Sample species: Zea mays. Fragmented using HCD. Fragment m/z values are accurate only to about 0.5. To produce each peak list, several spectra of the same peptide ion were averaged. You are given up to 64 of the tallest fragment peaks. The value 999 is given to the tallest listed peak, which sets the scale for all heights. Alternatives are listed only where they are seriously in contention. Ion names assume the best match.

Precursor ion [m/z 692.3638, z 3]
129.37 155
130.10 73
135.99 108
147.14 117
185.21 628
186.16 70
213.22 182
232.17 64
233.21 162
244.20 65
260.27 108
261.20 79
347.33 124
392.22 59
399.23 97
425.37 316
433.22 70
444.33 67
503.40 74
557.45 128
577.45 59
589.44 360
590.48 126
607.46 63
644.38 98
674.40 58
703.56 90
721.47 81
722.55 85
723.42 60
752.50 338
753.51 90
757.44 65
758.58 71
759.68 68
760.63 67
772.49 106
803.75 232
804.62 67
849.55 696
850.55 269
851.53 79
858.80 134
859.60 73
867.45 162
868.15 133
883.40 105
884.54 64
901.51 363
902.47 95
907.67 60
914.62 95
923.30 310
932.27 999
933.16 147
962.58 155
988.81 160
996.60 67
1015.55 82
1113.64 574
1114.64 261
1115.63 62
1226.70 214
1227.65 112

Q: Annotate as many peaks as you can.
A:
  147.14 y1+ +K
  260.27 y2+ +L
  347.33 y3+ +S
  589.44 y6+ +GGQ
  752.50 y7+ +Y
  849.55 y8+ +P
  425.37 y8++
  962.58 y9+ +L
  703.56 y13++
  803.75 y15++ +SI
  867.45 y16++ +Q
  932.27 y17++ +E
  988.81 y18++ +I
  213.22 b2+ +VI
  1113.64 b10+
  1226.70 b11+ +L
  772.49 b14++ +PYG
  130.10 y1-NH3+
  185.21 a2+
  557.45 b5+ or b10++
  590.48 y6+ isotope
  753.51 y7+ isotope
  850.55 y8+ isotope
  1114.64 b10+ isotope
  1227.65 b11+ isotope

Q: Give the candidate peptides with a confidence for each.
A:
- VIEQSIRDGDLPYGGQSLK, firm, 99%

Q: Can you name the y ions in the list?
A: y1, y2, y3, y6, y7, y8, y9, y13, y15, y16, y17 and y18.

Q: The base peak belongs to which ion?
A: m/z 932.27 corresponds to y17++, i.e. the last 17 residues (EQSIRDGDLPYGGQSLK), charge 2+.